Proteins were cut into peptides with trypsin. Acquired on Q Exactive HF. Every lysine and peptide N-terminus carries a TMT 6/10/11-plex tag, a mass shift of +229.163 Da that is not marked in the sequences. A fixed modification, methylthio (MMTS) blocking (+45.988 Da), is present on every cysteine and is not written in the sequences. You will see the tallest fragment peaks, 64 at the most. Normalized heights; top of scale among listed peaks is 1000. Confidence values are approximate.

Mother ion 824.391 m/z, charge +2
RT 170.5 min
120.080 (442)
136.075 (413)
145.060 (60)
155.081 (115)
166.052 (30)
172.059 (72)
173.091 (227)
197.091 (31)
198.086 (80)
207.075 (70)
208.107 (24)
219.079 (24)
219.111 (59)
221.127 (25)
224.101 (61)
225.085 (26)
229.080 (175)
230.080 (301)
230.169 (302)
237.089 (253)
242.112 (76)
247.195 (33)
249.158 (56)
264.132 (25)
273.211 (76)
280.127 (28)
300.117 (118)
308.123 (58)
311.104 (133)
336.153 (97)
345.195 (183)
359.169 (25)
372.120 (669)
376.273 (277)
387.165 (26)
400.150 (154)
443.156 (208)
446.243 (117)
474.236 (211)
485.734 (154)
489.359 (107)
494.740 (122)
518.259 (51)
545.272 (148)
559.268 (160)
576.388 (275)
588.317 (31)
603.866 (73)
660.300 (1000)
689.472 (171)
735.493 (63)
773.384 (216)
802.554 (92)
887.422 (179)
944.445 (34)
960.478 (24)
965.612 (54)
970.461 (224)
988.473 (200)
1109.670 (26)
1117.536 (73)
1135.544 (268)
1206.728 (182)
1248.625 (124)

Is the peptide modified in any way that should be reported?
Yes, the peptide has oxidation on M11.

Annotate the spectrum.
{"imm(F)": 120.080, "imm(Y)": 136.075, "y(2)-CH4SO": 173.091, "y(2)-H2O": 219.079, "whole tag": 230.169, "y(2)": 237.089, "int YM[Oxidation]": 311.104, "y(3)-CH4SO": 336.153, "b(1)": 345.195, "y(3)": 400.150, "a(2)": 446.243, "b(2)": 474.236, "b(3)": 545.272, "b(4)": 660.300, "b(5)": 773.384, "b(6)": 887.422, "a(7)": 960.478, "b(7)-H2O": 970.461, "b(7)": 988.473, "b(8)-H2O": 1117.536, "b(8)": 1135.544, "b(9)": 1248.625}

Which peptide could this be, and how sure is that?
DEADINTFIYM[Oxidation]A
Assignment confidence: secure, 99%